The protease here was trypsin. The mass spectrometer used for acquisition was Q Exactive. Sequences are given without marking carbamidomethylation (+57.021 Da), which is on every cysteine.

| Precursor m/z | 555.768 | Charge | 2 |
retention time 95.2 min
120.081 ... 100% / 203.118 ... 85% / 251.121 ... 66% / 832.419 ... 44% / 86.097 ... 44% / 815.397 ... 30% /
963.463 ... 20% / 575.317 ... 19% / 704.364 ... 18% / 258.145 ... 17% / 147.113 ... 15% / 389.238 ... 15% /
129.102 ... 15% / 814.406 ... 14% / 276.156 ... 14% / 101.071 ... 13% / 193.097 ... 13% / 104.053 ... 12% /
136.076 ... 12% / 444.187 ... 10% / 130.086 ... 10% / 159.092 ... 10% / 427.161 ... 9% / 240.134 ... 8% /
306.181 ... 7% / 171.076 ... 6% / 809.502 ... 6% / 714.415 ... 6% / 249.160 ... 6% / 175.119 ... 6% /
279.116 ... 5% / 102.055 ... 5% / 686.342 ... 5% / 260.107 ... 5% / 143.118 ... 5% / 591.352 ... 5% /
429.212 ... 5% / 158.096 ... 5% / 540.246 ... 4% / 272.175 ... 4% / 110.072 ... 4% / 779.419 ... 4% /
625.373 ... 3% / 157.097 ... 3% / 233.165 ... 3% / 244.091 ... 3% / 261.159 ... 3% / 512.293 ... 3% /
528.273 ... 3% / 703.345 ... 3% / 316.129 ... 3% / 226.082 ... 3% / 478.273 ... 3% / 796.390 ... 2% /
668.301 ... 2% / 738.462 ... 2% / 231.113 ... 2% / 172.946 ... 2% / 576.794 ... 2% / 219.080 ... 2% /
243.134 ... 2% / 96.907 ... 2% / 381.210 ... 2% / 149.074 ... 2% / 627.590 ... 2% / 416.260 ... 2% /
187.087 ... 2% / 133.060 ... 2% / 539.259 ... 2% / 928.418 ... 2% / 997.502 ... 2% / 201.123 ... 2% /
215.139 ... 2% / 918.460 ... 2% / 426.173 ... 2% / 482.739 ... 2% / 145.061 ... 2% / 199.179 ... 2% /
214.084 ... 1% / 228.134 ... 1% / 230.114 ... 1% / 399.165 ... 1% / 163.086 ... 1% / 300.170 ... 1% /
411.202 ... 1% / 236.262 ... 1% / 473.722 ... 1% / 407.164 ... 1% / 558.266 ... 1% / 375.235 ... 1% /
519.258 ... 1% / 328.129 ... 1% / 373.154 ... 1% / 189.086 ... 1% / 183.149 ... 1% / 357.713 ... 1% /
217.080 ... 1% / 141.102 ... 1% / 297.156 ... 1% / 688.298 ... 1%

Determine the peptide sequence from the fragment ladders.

The 2+ precursor at m/z 555.768 corresponds to a neutral mass of 1109.521 Da.

y ladder, starting at 19.018 for water plus a proton, read from the C-terminus:
y1 147.113: +128.095 = K
y2 276.156: +129.043 = E
y3 389.238: +113.082 = L/I
y4 575.317: +186.079 = W
y5 704.364: +129.047 = E
y6 832.419: +128.055 = Q
y7 963.463: +131.044 = M
Mass difference, last y ion to MH+: 147.07 = F

For the matched peptide, FMQEWLEK, the calculated mass is 1109.522 Da. The steps do not tell L from I, so the letters chosen there are not shown by the ladders.

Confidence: high, 99%
Fragment matches:
147.113: y1
276.156: y2
389.238: y3
575.317: y4
704.364: y5
832.419: y6
963.463: y7
279.116: b2
129.102: y1-18
130.086: y1-17
258.145: y2-18
686.342: y5-18
814.406: y6-18
815.397: y6-17
473.722: y7-17^2
251.121: a2
215.139: int. LE-28
243.134: int. LE
260.107: int. MQ
272.175: int. WL-28
300.170: int. WL
316.129: int. EW
411.202: int. EWL-18
429.212: int. EWL
444.187: int. QEW
86.097: Imm-L/I
101.071: Imm-Q
102.055: Imm-E
104.053: Imm-M
120.081: Imm-F
159.092: Imm-W